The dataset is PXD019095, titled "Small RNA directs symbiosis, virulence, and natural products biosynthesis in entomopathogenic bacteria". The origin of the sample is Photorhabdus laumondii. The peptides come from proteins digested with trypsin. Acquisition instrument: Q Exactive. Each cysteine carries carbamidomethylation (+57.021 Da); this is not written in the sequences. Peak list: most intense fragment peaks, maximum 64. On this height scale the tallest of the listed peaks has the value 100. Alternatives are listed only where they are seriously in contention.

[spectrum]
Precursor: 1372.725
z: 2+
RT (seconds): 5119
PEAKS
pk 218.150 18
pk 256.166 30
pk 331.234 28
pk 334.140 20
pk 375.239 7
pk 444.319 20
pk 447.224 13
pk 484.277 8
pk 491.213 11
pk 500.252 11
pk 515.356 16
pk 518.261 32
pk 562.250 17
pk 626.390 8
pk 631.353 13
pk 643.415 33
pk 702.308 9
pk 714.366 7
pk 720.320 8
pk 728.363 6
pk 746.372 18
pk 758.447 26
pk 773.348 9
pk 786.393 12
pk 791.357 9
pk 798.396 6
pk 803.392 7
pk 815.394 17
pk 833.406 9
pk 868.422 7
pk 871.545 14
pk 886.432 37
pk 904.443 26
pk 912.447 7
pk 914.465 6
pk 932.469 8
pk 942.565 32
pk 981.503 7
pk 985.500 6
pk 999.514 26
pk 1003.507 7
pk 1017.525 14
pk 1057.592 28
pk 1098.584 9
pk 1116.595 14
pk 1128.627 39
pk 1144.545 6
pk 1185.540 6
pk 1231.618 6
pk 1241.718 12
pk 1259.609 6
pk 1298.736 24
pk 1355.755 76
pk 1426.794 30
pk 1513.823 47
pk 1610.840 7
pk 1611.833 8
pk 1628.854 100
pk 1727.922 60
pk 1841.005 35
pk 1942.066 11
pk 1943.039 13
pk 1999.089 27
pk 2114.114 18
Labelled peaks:
- 218.15: y2 +AK
- 331.23: y3 +L
- 444.32: y4 +L
- 515.36: y5 +A
- 643.42: y6 +Q
- 758.45: y7 +D
- 942.57: y9 +AL
- 1057.59: y10 +D
- 1128.63: y11 +A
- 1241.72: y12 +L
- 1298.74: y13 +G
- 1355.76: y14 +G
- 1426.79: y15 +A
- 1513.82: y16 +S
- 1628.85: y17 +D
- 1727.92: y18 +V
- 1841.01: y19 +L
- 1942.07: y20 +T
- 1999.09: y21 +G
- 2114.11: y22 +D
- 256.17: b3 +AIA
- 518.26: b5 +FD
- 746.37: b7 +LD
- 803.39: b8 +G
- 904.44: b9 +T
- 1017.53: b10 +L
- 1116.60: b11 +V
- 1231.62: b12 +D
- 626.39: y6-NH3
- 1610.84: y17-H2O
- 1611.83: y17-NH3
- 500.25: b5-H2O
- 728.36: b7-H2O
- 886.43: b9-H2O
- 999.51: b10-H2O
- 1098.58: b11-H2O
- 334.14: AFD internal
- 447.22: IAFD internal
- 491.21: FDLD internal
- 1943.04: y20 isotope
Sequence: AIAFDLDGTLVDSAGGLADALDQALLAK, 99%
Mods: none
Formula: C121H198N30O42
Cleavages seen: 22 of 27
Protein match: Phosphoglycolate phosphatase (plu0085, Q7NA60)
Position in protein: 11-38
Order taken from the database: A1-A3, F4-D5, A20-L21, A27-K28